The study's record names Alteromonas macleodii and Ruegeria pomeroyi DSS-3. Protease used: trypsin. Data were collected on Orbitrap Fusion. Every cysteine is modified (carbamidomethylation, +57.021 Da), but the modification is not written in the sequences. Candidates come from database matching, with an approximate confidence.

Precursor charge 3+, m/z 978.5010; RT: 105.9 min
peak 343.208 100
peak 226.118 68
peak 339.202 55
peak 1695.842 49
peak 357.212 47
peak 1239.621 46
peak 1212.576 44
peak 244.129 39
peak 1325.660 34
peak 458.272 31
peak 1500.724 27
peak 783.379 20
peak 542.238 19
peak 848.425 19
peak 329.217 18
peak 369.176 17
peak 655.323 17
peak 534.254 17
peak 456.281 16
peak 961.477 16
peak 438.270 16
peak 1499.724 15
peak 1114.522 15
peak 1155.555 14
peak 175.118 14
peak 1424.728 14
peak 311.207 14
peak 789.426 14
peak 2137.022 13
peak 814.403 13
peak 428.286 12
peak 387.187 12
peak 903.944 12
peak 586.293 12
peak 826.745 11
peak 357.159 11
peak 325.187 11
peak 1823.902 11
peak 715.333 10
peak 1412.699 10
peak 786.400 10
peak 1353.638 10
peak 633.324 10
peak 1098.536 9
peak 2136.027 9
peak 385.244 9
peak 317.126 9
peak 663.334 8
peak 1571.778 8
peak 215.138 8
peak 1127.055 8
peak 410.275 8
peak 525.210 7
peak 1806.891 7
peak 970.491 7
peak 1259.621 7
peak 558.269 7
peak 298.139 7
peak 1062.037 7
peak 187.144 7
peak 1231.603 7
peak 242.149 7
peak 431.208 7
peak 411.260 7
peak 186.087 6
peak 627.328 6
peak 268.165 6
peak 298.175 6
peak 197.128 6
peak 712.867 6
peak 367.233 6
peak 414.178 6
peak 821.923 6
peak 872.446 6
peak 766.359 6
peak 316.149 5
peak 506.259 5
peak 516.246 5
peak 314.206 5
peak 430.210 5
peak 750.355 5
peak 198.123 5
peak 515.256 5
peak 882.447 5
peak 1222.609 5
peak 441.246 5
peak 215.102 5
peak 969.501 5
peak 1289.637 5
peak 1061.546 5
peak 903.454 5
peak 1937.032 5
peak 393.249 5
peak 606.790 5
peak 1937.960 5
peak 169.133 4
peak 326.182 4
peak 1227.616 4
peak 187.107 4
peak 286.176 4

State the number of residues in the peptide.
Number of residues: 29.

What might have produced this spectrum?
* AATLVPQMGQIQPVSGGAIHYVEAGDPAR (99%)

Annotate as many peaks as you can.
internal VP-CO 169.13 | y1 175.12 | internal GQ 186.09 | internal VS 187.11 | internal TL-CO 187.14 | internal VP 197.13 | internal TL 215.14 | b3-H2O 226.12 | internal QI 242.15 | b3 244.13 | internal ATL-H2O 268.17 | internal ATL 286.18 | internal TLV 314.21 | internal QMG 317.13 | internal VPQ 325.19 | y3-NH3 326.18 | a4 329.22 | b4-H2O 339.20 | y3 343.21 | internal PQM 357.16 | b4 357.21 | internal ATLV 385.24 | internal TLVP 411.26 | internal PQMG 414.18 | a5 428.29 | internal MGQI 430.21 | b5-H2O 438.27 | b5 456.28 | y5 515.26 | internal PQMGQ 542.24 | y6 586.29 | internal PQMGQI 655.32 | y7 715.33 | y8 814.40 | y17^2 848.43 | y18-H2O^2 903.45 | y18-NH3^2 903.94 | y10 1114.52 | y22^2 1127.06 | y11 1227.62 | y24^2 1239.62 | y14 1412.70 | y15 1499.72 | y15 M+1 1500.72 | y17 1695.84 | y18 1823.90
Probable second peptide in the scan: DVTAFVLGGHGDTMVPSVR/2 at m/z 979.49, with b2 215.10 | b3 316.15 | b4 387.19 | y4 458.27 | b5 534.25 | b6 633.32 | y7 789.43 | y9 961.48 | y10 1098.54 | y11 1155.56 | y12 1212.58 | y13 1325.66 | y14 1424.73